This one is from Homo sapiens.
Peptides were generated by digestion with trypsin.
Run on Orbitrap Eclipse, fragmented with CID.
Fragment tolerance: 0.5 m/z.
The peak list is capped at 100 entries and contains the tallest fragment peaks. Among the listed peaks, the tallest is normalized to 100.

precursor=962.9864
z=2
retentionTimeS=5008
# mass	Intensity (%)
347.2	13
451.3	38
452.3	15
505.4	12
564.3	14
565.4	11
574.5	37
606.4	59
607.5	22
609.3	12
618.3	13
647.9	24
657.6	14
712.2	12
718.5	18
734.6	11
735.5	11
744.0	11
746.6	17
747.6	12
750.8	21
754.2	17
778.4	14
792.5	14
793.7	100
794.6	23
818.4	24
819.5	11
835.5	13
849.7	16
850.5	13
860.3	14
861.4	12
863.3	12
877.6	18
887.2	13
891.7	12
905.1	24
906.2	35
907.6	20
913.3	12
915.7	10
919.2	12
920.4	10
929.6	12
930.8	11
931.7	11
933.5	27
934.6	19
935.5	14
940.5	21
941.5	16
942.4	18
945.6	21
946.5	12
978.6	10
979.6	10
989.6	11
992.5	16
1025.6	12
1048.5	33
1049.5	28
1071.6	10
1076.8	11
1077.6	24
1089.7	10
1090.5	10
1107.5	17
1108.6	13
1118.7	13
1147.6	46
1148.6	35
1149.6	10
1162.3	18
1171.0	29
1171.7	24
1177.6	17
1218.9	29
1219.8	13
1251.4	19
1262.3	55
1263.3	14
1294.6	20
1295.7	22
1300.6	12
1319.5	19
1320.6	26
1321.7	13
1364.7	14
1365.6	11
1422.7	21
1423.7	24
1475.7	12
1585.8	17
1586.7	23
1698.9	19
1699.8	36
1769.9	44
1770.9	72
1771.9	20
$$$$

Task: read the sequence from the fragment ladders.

For the precursor at m/z 962.9864 in charge state 2+, the neutral mass is 1923.958 Da.

y series, C-terminal end first, starting from the mass of water plus a proton (19.018):
y? 778.4: +759.4 = a gap (residues unknown)
y? 877.6: +99.2 = V
y? 992.5: +114.9 = D
y? 1107.5: +115.0 = D
y? 1319.5: +212.0 = possibly D + P, or L/I + V (order not shown)
Taking the last y ion from MH+ leaves 605.5 = possibly D + W, after taking off the terminal +304.21 (order not shown)

b-ion series, N-terminus onward, starting at 1.007 (a proton):
b2 505.4: +504.4 = possibly A + E, or L/I + S, or T + V, after taking off the terminal +304.21 (order not shown)
b3 606.4: +101.0 = T
b5 818.4: +212.0 = possibly D + P, or L/I + V (order not shown)
b6 933.5: +115.1 = D
b7 1048.5: +115.0 = D
b8 1147.6: +99.1 = V
b9 1294.6: +147.0 = F
b10 1422.7: +128.1 = Q
b11 1585.8: +163.1 = Y
b12 1698.9: +113.1 = L/I
b13 1769.9: +71.0 = A
From the last b ion up to MH+ less water: 137.1 = H

Combined: [504.4 Da]T[212.0 Da]DDVFQYLAH. These steps give only the mass of each gap. I and L are not distinguished.

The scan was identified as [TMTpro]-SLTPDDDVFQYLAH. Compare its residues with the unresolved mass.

The gap of 504.4 is [TMTpro]-SL, calculated 504.323.
The gap of 212.0 is PD, calculated 212.080.
The peptide's calculated mass is 1923.954 Da.

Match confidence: high
Explained peaks: b3 at 606.4 | b8 at 1147.6 | b13 at 1769.9 | b8 13C at 1148.6 | b7 at 1048.5 | b6 at 933.5 | b5 at 818.4 | b3 13C at 607.5 | b10 at 1422.7 | b9 at 1294.6 | y11 at 1319.5 | b12 at 1698.9 | b6 13C at 934.6 | y7 at 877.6 | y9 at 1107.5 | b11 at 1585.8 | y8 at 992.5 | y6 at 778.4 | y9 13C at 1108.6 | b2 at 505.4 | b5 13C at 819.5